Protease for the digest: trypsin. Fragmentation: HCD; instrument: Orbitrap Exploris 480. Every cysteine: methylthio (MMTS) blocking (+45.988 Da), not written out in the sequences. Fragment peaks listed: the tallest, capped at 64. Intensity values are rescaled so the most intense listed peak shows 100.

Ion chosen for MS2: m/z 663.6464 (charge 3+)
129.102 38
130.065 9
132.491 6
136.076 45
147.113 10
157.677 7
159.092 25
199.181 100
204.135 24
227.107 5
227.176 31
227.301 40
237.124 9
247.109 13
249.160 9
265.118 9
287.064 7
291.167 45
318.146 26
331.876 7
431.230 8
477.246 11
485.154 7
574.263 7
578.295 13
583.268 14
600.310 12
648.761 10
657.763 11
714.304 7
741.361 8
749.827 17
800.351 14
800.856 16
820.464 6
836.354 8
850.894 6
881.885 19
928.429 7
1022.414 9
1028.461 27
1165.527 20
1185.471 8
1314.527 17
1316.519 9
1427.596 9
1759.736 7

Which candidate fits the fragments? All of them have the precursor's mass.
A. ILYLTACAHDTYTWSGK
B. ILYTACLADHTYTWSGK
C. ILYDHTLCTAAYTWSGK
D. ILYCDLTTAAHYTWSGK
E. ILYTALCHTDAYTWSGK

ILYTALCHTDAYTWSGK (E).

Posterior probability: 99%
Peak assignments: y1-H2O (129.102), imm Y (136.076), y1 (147.113), imm W (159.092), a2 (199.181), y2 (204.135), b2 (227.176), int YT-CO (237.124), int YT-H2O (247.109), int YT (265.118), int CH (287.064), y3 (291.167), y4 (477.246), y10-H2O^2+ (574.263), y5 (578.295), y10^2+ (583.268), y11-H2O^2+ (648.761), y11^2+ (657.763), y12^2+ (714.304), y6 (741.361), y13^2+ (749.827), y14^2+ (800.351), y14^2+ isotope (800.856), y15^2+ (881.885), y9 (1028.461), y10 (1165.527), y11 (1314.527), y12 (1427.596)